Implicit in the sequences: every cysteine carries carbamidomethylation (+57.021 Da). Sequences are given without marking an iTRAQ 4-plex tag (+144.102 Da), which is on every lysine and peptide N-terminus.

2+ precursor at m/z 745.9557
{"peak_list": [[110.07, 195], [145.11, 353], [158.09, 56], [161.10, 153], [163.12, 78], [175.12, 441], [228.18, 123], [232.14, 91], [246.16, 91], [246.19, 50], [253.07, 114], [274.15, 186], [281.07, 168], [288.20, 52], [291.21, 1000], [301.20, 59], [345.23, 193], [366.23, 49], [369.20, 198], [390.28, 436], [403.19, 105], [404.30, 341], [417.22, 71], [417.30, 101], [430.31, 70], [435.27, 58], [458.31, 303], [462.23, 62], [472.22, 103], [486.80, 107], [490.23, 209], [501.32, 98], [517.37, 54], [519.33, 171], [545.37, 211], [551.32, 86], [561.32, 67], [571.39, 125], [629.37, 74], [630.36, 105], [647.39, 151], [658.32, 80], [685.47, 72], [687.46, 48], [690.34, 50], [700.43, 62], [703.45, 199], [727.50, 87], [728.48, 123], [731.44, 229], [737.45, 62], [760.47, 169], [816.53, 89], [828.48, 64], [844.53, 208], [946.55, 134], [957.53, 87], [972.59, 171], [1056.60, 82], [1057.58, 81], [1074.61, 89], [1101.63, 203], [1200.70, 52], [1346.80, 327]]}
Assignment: KQWLQEVK (near certain, 99%)
Modified residues: only the fixed ones; Elemental formula: C61[13C]9H115N16[15N]3O16; Intensity explained: 48%; Bonds covered: 7 of 7; Source protein: Aspartate aminotransferase, mitochondrial (Got2, P05202); Protein's organism: Mus musculus; Order taken from the database: none
Peak labels:
y1	291.21
y2	390.28
y3	519.33
y4	647.39
y5	760.47
y6	946.55
y7	1074.61
b1	417.30
b2	545.37
b3	731.44
b4	844.53
b5	972.59
b5++	486.80
b6	1101.63
b6++	551.32
b7	1200.70
y3-H2O	501.32
y4-H2O	629.37
y7-H2O	1056.60
y7-NH3	1057.58
a2	517.37
a3	703.45
a4	816.53
parent-NH3++	737.45
tag ion	145.11

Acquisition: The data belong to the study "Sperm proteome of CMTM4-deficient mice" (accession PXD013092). The specimen is from Mus musculus. The sample: material: sperm; itraq mix: Cmtm4 knockout and wild type. Enzymatic digestion was performed using trypsin. Data acquired on Q Exactive.